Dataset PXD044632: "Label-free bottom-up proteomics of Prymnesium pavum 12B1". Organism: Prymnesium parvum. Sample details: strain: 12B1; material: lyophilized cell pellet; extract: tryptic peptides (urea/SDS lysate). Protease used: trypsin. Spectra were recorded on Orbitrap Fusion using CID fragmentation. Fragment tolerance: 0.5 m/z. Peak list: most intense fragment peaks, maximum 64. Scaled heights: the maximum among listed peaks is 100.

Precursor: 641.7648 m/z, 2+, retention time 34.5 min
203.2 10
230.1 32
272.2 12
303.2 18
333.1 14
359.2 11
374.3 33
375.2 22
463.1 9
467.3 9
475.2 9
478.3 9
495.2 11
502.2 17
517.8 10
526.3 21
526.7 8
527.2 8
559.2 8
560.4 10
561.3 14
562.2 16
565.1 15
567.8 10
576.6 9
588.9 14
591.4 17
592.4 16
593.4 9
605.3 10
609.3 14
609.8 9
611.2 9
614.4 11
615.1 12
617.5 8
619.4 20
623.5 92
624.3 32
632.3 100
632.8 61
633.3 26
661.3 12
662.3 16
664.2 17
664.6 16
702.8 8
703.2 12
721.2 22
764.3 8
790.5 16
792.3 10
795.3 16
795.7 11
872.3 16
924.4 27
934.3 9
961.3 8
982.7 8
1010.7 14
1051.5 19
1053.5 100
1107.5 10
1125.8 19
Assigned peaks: b2 at 230.1, b3 at 359.2, y4 at 478.3, b5 at 619.4, p-H2O(2+) at 632.3, y6 at 664.2, y7 at 795.3, y8 at 924.4, b8 at 934.3, y9 at 1053.5
Likeliest peptide: TQEEMGEEMAK
P(correct): 0.99
Monoisotopic mass: 1281.5217 Da
Precursor mass error: -5.2 ppm
Share of listed intensity explained: 29%
Source protein: UBA domain-containing protein (AB1Y20_004553, A0AB34IX26)
Residues: 185-195
Protein's organism: Prymnesium parvum
Measured neutral mass: 1281.515 Da
Stretches of unproven order: T1-Q2, G6-E7, M9-K11